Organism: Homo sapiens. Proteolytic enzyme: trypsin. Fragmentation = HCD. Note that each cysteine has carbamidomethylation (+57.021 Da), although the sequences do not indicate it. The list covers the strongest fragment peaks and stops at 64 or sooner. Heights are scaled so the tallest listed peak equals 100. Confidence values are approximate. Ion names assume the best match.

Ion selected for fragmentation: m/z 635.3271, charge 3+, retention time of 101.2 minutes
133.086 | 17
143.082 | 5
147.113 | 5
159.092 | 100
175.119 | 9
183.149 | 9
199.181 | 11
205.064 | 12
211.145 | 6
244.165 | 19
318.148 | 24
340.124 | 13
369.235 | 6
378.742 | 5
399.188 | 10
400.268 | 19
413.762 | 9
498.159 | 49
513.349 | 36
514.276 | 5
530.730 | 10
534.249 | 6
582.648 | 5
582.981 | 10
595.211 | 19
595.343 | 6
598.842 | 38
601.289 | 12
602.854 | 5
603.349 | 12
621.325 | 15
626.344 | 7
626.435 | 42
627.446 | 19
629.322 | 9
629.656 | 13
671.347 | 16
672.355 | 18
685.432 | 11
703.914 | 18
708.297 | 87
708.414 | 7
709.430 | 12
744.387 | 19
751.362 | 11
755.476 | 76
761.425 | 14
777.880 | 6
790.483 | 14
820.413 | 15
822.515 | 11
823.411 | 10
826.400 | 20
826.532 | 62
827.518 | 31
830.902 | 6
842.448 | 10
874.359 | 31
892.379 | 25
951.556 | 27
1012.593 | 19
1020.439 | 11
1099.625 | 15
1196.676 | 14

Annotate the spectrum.
147.113 y1, 244.165 y2, 400.268 y3, 513.349 y4, 626.435 y5, 755.476 y6, 413.762 y7++, 1012.593 y8, 1099.625 y9, 1196.676 y10, 598.842 y10++, 703.914 y12++, 761.425 y13++, 582.648 y15+++, 498.159 b4, 595.211 b5, 708.297 b6, 892.379 b8, 830.902 b14++, 369.235 y6-H2O++, 874.359 b8-H2O, 530.730 b9-H2O++, 629.322 parent-H2O+++, 629.656 parent-NH3+++, 183.149 PL-CO internal, 211.145 PL internal, 340.124 SHD internal, 159.092 imm W, 582.981 y15+++ isotope

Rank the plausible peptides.
[Carbamyl]-DSHDPLPSWAELLRPK
Conf.: 0.99
Also possible: -